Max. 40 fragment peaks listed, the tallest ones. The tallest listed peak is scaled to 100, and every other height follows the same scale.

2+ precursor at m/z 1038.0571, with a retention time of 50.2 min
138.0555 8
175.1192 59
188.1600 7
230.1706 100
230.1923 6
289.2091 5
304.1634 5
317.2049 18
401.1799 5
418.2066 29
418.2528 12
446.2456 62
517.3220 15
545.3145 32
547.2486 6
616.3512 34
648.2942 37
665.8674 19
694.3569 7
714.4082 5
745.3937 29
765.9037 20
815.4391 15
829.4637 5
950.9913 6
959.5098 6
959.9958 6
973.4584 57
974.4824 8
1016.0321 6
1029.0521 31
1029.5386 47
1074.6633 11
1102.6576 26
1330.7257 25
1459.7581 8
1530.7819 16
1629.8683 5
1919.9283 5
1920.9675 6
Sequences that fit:
1. [TMT6plex]-SEVAEK[TMT6plex]PVETENER [high]
Mods: a TMT 6/10/11-plex tag on the N-terminus and a TMT 6/10/11-plex tag on K6
Calculated monoisotopic mass: 2074.0948 Da
Intensity explained: 92%
Backbone bonds with an ion: 11 of 13
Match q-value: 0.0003
Taxon: Felis catus
Neutral mass: 2074.100 Da
Residues the ladder does not order: P7-E9
Fragment annotation: 175.1192 y1 | 230.1706 intact tag | 289.2091 a1 | 304.1634 y2 | 317.2049 b1 | 401.1799 y3-NH3 | 418.2066 y3 | 418.2528 a2 | 446.2456 b2 | 517.3220 a3 | 545.3145 b3 | 547.2486 y4 | 616.3512 b4 | 648.2942 y5 | 665.8674 y9 2+ | 714.4082 b9 2+ | 745.3937 b5 | 765.9037 y11 2+ | 815.4391 y12 2+ | 829.4637 b11 2+ | 950.9913 b13 2+ | 973.4584 y8 | 1029.0521 precursor-H2O 2+ | 1029.5386 precursor-NH3 2+ | 1074.6633 a6 | 1102.6576 b6 | 1330.7257 y9 | 1459.7581 y10 | 1530.7819 y11 | 1629.8683 y12

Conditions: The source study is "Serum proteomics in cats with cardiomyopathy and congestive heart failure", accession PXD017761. The specimen is from Felis catus. The sample: material: serum. The protease here was trypsin. Acquisition instrument: Q Exactive.